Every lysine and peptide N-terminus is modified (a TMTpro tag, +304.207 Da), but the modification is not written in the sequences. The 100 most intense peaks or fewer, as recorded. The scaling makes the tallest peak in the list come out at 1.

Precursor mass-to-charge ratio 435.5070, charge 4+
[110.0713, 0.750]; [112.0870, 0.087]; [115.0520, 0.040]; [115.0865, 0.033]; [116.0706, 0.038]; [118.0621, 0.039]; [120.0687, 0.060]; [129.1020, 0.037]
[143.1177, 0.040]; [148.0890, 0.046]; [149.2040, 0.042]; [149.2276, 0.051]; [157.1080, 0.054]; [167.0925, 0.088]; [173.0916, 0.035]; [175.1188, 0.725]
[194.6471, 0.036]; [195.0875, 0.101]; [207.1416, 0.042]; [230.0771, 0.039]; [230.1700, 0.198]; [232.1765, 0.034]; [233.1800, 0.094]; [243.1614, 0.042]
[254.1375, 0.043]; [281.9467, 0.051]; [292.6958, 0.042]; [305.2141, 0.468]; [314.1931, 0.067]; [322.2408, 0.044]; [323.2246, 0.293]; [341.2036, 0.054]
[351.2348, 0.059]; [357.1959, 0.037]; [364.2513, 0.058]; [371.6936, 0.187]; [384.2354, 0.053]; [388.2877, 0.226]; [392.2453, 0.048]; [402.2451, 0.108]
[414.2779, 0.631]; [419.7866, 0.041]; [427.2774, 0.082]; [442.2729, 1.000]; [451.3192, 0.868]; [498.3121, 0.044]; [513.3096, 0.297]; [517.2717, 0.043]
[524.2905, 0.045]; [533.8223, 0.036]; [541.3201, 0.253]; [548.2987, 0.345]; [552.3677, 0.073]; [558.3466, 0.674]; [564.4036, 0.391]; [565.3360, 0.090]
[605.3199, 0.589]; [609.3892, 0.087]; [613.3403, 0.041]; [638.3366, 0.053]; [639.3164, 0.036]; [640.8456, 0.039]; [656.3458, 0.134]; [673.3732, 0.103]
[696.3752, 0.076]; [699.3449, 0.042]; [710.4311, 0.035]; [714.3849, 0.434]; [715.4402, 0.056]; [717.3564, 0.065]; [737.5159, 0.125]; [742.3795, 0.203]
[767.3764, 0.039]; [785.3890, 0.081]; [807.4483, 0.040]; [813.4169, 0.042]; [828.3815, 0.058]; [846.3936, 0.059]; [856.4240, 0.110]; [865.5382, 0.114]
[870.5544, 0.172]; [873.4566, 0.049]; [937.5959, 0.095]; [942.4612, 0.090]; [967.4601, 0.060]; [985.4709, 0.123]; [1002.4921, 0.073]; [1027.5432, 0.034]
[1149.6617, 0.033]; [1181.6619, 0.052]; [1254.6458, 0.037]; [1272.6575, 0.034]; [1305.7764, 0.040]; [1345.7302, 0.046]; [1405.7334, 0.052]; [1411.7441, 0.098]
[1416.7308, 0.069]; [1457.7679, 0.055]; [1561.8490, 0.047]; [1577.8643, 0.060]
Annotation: imm R-17 (112.0870) | y1-18 (157.1080) | y1 (175.1188) | tag ion (305.2141) | y2-17 (314.1931) | internal-NLR (384.2354) | y3-17 (427.2774) | b4^2 (533.8223) | y4-17 (541.3201) | y4 (558.3466) | y5-17 (656.3458) | y5 (673.3732) | b1 (737.5159) | y6-17 (785.3890) | y7-17 (856.4240) | y7 (873.4566) | b3 (937.5959) | y8-17 (985.4709) | y8 (1002.4921) | b5 (1181.6619)
Best candidate: KEAEDNLRR
ID confidence: 99%
Calculated monoisotopic mass: 1737.9983 Da
Intensity explained: 26%
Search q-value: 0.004
Protein match: Asparagine--tRNA ligase, cytoplasmic (Nars1, Q8BP47)
Residues: 94-102
Observed mass: 1737.999 Da

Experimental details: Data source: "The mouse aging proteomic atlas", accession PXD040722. The sample was prepared from Mus musculus. Sample conditions: strain: C57BL/6J; genotype: wild type; mixed in run: ages 6, 15, 24 and 30 months. The protease used was trypsin. Data acquired on Orbitrap Fusion Lumos.